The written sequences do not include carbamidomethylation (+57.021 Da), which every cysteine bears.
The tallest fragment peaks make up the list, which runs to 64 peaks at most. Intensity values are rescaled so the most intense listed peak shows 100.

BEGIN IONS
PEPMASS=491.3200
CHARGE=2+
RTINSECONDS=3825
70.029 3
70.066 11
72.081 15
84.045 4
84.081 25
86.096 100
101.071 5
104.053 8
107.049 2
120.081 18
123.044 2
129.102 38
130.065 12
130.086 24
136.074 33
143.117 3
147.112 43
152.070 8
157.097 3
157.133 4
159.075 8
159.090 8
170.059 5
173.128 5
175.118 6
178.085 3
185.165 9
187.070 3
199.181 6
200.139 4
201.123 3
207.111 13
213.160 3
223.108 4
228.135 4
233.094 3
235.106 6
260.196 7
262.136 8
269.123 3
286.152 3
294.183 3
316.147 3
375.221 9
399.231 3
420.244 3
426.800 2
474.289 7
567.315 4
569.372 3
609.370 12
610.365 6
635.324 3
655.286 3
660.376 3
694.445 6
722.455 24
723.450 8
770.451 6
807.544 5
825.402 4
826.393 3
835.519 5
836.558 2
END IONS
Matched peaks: 70.07 (Imm-P); 84.08 (Imm-K-NH3); 86.10 (Imm-L/I); 129.10 (y1-H2O); 130.09 (y1-NH3); 147.11 (y1); 173.13 (a2); 201.12 (b2); 260.20 (y2); 609.37 (b6); 694.45 (a7); 722.46 (b7); 835.52 (b8)
Assignment: SLPLPTLLK
P(correct): 80%

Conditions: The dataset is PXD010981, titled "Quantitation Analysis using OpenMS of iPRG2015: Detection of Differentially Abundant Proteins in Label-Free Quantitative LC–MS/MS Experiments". The sample comes from Saccharomyces cerevisiae. Experimental condition: strain: S288c (ATCC 204508); material: tryptic digest of whole cells with spiked-in protein digests; spike-in mixture: sample 1. Proteins were subjected to digestion with trypsin. Which instrument and fragmentation? Q Exactive and HCD.